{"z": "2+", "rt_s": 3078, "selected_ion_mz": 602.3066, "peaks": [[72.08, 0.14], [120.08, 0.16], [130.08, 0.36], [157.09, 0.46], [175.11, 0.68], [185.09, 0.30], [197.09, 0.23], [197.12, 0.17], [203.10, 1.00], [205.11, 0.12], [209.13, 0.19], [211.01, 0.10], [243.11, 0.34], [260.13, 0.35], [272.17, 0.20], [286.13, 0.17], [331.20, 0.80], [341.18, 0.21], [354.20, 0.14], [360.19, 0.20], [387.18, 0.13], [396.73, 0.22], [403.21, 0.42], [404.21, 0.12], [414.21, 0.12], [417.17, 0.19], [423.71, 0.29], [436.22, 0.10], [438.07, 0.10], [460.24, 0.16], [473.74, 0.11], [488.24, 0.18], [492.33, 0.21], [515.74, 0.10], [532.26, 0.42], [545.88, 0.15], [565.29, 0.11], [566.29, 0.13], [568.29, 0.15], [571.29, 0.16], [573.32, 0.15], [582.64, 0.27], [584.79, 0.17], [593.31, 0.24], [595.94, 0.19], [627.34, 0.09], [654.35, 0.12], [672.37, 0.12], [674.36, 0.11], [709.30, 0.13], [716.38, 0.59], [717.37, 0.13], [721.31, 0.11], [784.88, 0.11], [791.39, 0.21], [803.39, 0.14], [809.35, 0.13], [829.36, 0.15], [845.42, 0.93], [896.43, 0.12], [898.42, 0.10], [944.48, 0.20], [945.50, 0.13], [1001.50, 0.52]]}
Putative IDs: {"TTGVELAEMPR": "firm"}
Modified residues: none
Elemental formula: C50H86N14O18S
Calculated mass: 1202.5965 Da
Mass error: +1.8 ppm
Intensity explained: 44%
Bond coverage: 6 of 10
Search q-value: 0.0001
Species: Haloferax mediterranei
Order taken from the database: L6-A7, M9-R11
Labelled peaks: [(72.08, "imm. V"), (175.11, "a_2"), (185.09, "b_2-H2O"), (203.10, "b_2"), (260.13, "b_3"), (341.18, "b_4-H2O"), (403.21, "y_3"), (414.21, "y_7-H2O²⁺"), (460.24, "a_5"), (488.24, "b_5"), (532.26, "y_4"), (593.31, "parent-H2O²⁺"), (654.35, "b_7-H2O"), (716.38, "y_6"), (845.42, "y_7"), (944.48, "y_8"), (1001.50, "y_9")]

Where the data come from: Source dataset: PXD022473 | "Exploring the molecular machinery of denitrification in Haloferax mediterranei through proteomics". Taxonomy: Haloferax mediterranei ATCC 33500. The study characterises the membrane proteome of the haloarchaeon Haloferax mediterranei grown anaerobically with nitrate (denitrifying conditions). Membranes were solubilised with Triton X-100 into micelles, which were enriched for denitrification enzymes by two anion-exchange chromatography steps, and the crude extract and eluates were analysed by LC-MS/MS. Protease for the digest: trypsin. Fragmentation used: CID.